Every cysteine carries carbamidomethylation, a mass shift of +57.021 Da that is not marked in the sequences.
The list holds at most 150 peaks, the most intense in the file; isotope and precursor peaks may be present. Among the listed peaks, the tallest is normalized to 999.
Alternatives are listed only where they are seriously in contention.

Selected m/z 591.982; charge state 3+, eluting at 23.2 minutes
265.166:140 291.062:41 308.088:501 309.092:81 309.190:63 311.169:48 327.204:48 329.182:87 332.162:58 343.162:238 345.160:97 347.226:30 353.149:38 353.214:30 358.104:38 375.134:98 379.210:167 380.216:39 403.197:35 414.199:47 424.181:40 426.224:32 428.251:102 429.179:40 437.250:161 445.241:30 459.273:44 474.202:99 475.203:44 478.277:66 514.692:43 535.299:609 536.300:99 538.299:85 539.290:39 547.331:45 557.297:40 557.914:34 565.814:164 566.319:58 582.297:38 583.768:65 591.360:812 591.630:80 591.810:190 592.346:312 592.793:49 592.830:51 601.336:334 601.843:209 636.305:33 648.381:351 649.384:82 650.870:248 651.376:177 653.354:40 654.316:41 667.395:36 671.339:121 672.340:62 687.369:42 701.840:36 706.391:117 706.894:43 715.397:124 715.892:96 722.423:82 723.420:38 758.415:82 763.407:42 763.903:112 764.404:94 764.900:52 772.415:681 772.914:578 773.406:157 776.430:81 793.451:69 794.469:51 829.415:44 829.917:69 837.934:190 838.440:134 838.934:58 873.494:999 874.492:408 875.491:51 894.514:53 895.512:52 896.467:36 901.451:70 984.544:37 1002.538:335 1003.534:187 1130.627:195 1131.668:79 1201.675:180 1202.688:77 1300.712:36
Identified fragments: {"311.17": "internal AKE-H2O", "329.18": "internal AKE", "343.16": "internal NEV", "345.16": "b3", "375.13": "internal MNE", "379.21": "y3", "380.22": "y3 M+1", "414.20": "internal NEVA", "428.25": "internal EVAK", "437.25": "y8(2+)", "474.20": "b4", "475.20": "b4 M+1", "478.28": "y4", "535.30": "y5", "536.30": "y5 M+1", "557.30": "y10-NH3(2+)", "565.81": "y10(2+)", "566.32": "y10(2+) M+1", "601.34": "y11(2+)", "601.84": "y11(2+) M+1", "648.38": "y6", "649.38": "y6 M+1", "650.87": "y12(2+)", "651.38": "y12(2+) M+1", "706.39": "y13-H2O(2+)", "706.89": "y13-H2O(2+) M+1", "715.40": "y13(2+)", "763.41": "y14-H2O(2+)", "763.90": "y14-NH3(2+)", "764.40": "y14-NH3(2+) M+1", "764.90": "y14-NH3(2+) M+2", "772.42": "b7", "776.43": "y7", "829.42": "y15-NH3(2+)", "829.92": "y15-NH3(2+) M+1", "837.93": "y15(2+)", "838.44": "y15(2+) M+1", "838.93": "y15(2+) M+2", "873.49": "y8", "874.49": "y8 M+1", "875.49": "y8 M+2", "901.45": "b8", "984.54": "y9-H2O", "1002.54": "y9", "1003.53": "y9 M+1", "1130.63": "y10", "1201.68": "y11", "1202.69": "y11 M+1", "1300.71": "y12"}
Interpretation: VMNEVAKEPQLGVFGR (very high)
Elemental formula: C78H128N22O23S | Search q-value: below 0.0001 | Measured neutral mass: 1772.924 Da | Stretches of unproven order: M2-N3, F14-R16

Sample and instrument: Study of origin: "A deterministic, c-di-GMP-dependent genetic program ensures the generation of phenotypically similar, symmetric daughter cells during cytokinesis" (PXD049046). The sample derives from Myxococcus xanthus. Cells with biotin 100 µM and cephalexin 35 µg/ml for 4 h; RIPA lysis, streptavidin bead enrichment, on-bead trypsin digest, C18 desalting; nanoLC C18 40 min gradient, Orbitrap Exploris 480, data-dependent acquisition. Recorded for this sample: material: cells; treatment: biotin 100 µM and cephalexin 35 µg/ml; time: 4 h; medium: 1% CTT liquid medium; extract: streptavidin enrichment of biotinylated proteins, on-bead tryptic digest. Protease: trypsin. Tandem mass spectra were obtained on Orbitrap Exploris 480 by means of HCD fragmentation.